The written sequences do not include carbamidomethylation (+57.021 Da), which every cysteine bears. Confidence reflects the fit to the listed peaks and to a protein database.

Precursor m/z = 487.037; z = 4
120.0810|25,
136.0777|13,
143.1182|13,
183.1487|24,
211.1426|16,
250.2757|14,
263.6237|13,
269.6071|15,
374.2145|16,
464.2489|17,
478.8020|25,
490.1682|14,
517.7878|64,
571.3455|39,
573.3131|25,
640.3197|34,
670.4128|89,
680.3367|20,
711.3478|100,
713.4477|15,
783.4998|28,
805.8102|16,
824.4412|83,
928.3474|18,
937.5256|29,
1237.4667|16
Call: KTLIDVLQPLIAEHQAR, probability 99%
Modifications: none
Formula: C87H149N25O25
Calculated mass: 1944.1156 Da
Matched intensity: 70%
Bond coverage: 9 of 16
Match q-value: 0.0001
Species: Rattus norvegicus
Precursor neutral mass: 1944.119 Da
Residues whose order the peaks leave open: K1-D5, E13-H14, Q15-R17
Labelled peaks:
120.0810|25 n/a,
136.0777|13 n/a,
143.1182|13 n/a,
183.1487|24 int(PL-28),
211.1426|16 int(PL),
250.2757|14 n/a,
263.6237|13 n/a,
269.6071|15 n/a,
374.2145|16 y3,
464.2489|17 n/a,
478.8020|25 n/a,
490.1682|14 n/a,
517.7878|64 y9^2+,
571.3455|39 b5,
573.3131|25 y10-17^2+,
640.3197|34 y5,
670.4128|89 b6,
680.3367|20 n/a,
711.3478|100 y6,
713.4477|15 n/a,
783.4998|28 b7,
805.8102|16 n/a,
824.4412|83 y7,
928.3474|18 n/a,
937.5256|29 y8,
1237.4667|16 n/a

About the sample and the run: This one is from Rattus norvegicus. Digested with trypsin. Peptides were fragmented with HCD and the spectra were recorded on Orbitrap Exploris 480.